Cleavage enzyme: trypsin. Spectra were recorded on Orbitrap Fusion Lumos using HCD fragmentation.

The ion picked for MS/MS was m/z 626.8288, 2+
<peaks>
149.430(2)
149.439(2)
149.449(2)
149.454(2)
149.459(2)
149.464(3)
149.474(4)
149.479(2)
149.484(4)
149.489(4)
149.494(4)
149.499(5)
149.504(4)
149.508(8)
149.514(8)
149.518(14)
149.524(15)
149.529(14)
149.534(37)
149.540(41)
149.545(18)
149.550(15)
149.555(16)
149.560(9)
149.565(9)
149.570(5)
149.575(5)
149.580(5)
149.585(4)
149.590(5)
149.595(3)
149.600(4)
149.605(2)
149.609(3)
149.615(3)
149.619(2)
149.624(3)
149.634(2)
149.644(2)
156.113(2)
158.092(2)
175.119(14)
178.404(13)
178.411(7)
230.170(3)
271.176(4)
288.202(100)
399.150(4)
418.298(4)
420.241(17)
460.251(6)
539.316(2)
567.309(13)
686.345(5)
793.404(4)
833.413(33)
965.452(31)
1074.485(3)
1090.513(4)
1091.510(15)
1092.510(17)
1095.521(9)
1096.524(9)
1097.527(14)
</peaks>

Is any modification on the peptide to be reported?
Yes, it bears a TMTpro tag on the N-terminus.

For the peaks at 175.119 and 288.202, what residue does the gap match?
Spacing 113.083 -> leucine or isoleucine (L/I), residue mass 113.084.

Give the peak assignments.
y1-NH3 158.09 | y1 175.12 | y2-NH3 271.18 | y2 288.20 | int PEGD 399.15 | b1 420.24 | y4 460.25 | a2 539.32 | b2 567.31 | y6 686.35 | b4 793.40 | y7 833.41 | b6 965.45

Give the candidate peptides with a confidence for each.
[TMTpro]-DFPEGDIR, 0.95